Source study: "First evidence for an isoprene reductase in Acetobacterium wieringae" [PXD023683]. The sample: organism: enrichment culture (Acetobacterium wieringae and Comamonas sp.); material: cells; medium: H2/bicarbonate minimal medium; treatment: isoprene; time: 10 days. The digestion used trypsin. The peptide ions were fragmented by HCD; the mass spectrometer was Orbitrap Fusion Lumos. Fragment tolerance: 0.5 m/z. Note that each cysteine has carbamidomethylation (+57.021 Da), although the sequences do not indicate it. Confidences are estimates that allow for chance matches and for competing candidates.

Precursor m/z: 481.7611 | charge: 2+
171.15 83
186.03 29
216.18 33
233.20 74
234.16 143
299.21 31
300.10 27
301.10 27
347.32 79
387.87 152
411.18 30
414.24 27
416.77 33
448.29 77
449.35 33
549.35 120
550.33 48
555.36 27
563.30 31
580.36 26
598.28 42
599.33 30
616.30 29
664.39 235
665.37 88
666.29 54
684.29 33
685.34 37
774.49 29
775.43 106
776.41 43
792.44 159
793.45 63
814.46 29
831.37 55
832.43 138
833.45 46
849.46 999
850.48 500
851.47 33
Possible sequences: {"IGQDTTLSK": "firm"}
Modified residues: none
Formula: C40H71N11O16
Calculated mass: 961.5080 Da
Bonds covered: 7 of 8
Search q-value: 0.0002
Observed mass: 961.508 Da
Order not shown by the fragments: S8-K9
Fragment annotation: 171.15 (b(2)); 216.18 (y(2)-H2O); 234.16 (y(2)); 299.21 (b(3)); 347.32 (y(3)); 387.87 (y(7)-H2O++); 414.24 (b(4)); 448.29 (y(4)); 549.35 (y(5)); 550.33 (y(5) iso1); 598.28 (b(6)-H2O); 616.30 (b(6)); 664.39 (y(6)); 665.37 (y(6) iso1); 774.49 (y(7)-H2O); 775.43 (y(7)-NH3); 776.41 (y(7)-NH3 iso1); 792.44 (y(7)); 793.45 (y(7) iso1); 831.37 (y(8)-H2O); 832.43 (y(8)-NH3); 833.45 (y(8)-NH3 iso1); 849.46 (y(8)); 850.48 (y(8) iso1)